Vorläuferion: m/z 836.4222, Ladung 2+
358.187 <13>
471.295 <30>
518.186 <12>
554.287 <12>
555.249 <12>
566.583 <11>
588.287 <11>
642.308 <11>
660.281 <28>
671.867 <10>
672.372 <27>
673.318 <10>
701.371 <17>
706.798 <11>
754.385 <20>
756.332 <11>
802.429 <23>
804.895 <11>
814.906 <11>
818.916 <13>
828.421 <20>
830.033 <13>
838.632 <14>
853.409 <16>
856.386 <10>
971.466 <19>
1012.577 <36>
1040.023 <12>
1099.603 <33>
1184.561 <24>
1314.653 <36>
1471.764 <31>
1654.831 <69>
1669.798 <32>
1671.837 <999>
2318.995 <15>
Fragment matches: y4 at 471.295; y6 +TE at 701.371; y7 +T at 802.429; y9 +PL at 1012.577; y10 +S at 1099.603; y12 2+ +KD at 671.867; y13 +E at 1471.764; b6 at 660.281; b9 +PLT at 971.466; b12 +TEI at 1314.653; b5-H2O at 555.249; b8-NH3 at 853.409; prec at 1671.837
Sequences that fit:
1. EAEKDSPLTTEIPNK - almost certain
Calculated monoisotopic mass: 1670.8363 Da | Precursor error: -3.9 ppm | Explained intensity: 77% | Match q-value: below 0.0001 | Protein: Uncharacterized protein C6orf132 (C6orf132, Q5T0Z8) | Measured neutral mass: 1670.830 Da | Residues the ladder does not order: E1-A2, K4-D5, P7-L8, T10-E11, P13-K15

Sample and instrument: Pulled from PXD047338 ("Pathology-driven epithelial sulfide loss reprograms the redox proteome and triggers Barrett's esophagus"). In terms of species, the sample is from Homo sapiens. The sample: material: esophageal biopsy. The peptides come from proteins digested with trypsin. Instrument for these spectra: timsTOF Pro 2.